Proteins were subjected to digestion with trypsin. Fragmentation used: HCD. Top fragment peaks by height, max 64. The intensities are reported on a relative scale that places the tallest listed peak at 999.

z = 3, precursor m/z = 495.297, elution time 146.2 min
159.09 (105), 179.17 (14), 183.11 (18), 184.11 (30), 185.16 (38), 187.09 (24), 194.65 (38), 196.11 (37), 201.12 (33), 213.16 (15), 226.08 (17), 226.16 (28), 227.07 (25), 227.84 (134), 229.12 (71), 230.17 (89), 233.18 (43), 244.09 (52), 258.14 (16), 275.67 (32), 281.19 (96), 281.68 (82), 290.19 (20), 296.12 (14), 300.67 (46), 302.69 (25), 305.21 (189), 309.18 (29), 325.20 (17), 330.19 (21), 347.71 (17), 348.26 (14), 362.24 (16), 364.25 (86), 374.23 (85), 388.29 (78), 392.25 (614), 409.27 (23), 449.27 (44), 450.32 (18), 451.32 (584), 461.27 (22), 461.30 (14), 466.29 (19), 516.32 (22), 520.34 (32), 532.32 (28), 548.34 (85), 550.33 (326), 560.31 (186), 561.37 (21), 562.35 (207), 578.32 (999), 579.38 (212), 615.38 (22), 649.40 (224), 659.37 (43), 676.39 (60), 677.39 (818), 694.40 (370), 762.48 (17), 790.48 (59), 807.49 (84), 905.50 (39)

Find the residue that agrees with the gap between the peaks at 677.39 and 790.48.
Gap 113.09: leucine or isoleucine (L/I), residue mass 113.08.

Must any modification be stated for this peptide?
Yes, the peptide carries a TMTpro tag on the N-terminus and a TMTpro tag on K7.

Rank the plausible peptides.
  (tmtpro)-SWVIDQK(tmtpro) [0.99]

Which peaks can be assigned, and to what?
159.09 = immonium W; 185.16 = VI-CO internal; 201.12 = ID-CO internal; 213.16 = VI internal; 226.16 = y1++; 229.12 = ID internal; 244.09 = DQ internal; 281.68 = y2-NH3++; 290.19 = y2++; 305.21 = cleaved tag; 347.71 = y3++; 364.25 = a1; 392.25 = b1; 451.32 = y1; 550.33 = a2; 560.31 = b2-H2O; 561.37 = y2-H2O; 562.35 = y2-NH3; 578.32 = b2; 579.38 = y2; 649.40 = a3; 676.39 = y3-H2O; 677.39 = b3; 694.40 = y3; 762.48 = a4; 790.48 = b4; 807.49 = y4; 905.50 = b5

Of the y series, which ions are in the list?
y1, y2, y3 and y4.

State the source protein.
Obg-like ATPase 1 (OLA1, Q9NTK5), residues 191 to 197.